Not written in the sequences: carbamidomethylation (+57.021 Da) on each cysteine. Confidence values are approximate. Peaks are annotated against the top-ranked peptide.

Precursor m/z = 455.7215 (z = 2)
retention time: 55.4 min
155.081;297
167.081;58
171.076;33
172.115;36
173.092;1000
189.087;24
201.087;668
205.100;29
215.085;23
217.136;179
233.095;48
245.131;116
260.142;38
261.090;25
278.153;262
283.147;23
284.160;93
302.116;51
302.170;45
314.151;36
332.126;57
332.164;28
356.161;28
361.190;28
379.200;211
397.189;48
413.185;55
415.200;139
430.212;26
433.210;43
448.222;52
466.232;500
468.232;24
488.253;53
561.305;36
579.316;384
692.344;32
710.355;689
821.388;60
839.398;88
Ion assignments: 278.153 = y2, 379.200 = y3, 466.232 = y4, 579.316 = y5, 710.355 = y6, 839.398 = y7, 201.087 = b2, 332.126 = b3, 260.142 = y2-18, 361.190 = y3-18, 448.222 = y4-18, 561.305 = y5-18, 692.344 = y6-18, 821.388 = y7-18, 173.092 = a2, 171.076 = int(ST-18), 189.087 = int(ST), 205.100 = int(TM-28), 215.085 = int(TM-18), 217.136 = int(ML-28), 233.095 = int(TM), 245.131 = int(ML), 261.090 = int(EM), 284.160 = int(LST-18), 302.170 = int(LST), 314.151 = int(MLS-18), 332.164 = int(MLS), 433.210 = int(MLST)
Rank 1: AEMLSTMK (prob. 0.99)
Modifications: none
Formula: C37H67N9O13S2
Intensity explained: 85%
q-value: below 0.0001
Source protein: Glutamine synthetase (glnA, Q5LR37)
Species: Ruegeria pomeroyi
Measured neutral mass: 909.428 Da
Order taken from the database: M7-K8

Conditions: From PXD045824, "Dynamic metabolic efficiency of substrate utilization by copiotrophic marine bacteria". The study covers Alteromonas macleodii and Ruegeria pomeroyi DSS-3. Conditions of this sample: strain: DSS-3; material: cells; medium: acetate. The proteins were cleaved with trypsin. Measurements were performed with Orbitrap Fusion as the instrument.